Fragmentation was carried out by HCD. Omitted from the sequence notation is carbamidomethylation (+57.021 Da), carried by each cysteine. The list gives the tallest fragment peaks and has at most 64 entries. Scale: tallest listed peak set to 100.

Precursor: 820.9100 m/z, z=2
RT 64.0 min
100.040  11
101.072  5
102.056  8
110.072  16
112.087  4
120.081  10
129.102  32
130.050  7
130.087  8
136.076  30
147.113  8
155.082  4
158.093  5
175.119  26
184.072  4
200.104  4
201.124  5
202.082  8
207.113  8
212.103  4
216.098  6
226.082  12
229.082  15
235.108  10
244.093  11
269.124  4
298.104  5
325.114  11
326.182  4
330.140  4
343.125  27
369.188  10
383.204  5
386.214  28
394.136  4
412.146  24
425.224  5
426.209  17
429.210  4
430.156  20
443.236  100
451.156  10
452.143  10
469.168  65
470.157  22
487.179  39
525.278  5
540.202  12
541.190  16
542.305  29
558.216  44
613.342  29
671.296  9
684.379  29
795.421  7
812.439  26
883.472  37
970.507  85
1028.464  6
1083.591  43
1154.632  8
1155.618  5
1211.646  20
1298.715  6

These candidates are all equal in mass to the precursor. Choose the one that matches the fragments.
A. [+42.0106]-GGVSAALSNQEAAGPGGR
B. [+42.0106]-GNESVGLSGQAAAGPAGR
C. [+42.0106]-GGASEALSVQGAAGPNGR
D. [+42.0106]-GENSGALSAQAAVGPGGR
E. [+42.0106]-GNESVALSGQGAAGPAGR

D ([+42.0106]-GENSGALSAQAAVGPGGR). b and y ions that find a matching peak: 4 for A, 5 for B, 3 for C, 20 for D and 5 for E.

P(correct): 0.90
Fragment annotation: 100.040 b1, 101.072 immonium Q, 102.056 immonium E, 112.087 immonium R-17, 155.082 int GP, 158.093 y1-17, 175.119 y1, 184.072 int NS-18, 200.104 int AQ, 201.124 int LS, 202.082 int NS, 212.103 int GPG, 216.098 int SGA, 226.082 int EN-18, 229.082 b2, 244.093 int EN, 269.124 int GPGG, 325.114 b3-18, 330.140 int NSGA, 343.125 b3, 369.188 y4-17, 386.214 y4, 412.146 b4-18, 426.209 y5-17, 430.156 b4, 443.236 y5, 469.168 b5-18, 470.157 b5-17, 487.179 b5, 525.278 y6-17, 540.202 b6-18, 541.190 b6-17, 542.305 y6, 558.216 b6, 613.342 y7, 671.296 b7, 684.379 y8, 812.439 y9, 883.472 y10, 970.507 y11, 1028.464 b11, 1083.591 y12, 1154.632 y13, 1211.646 y14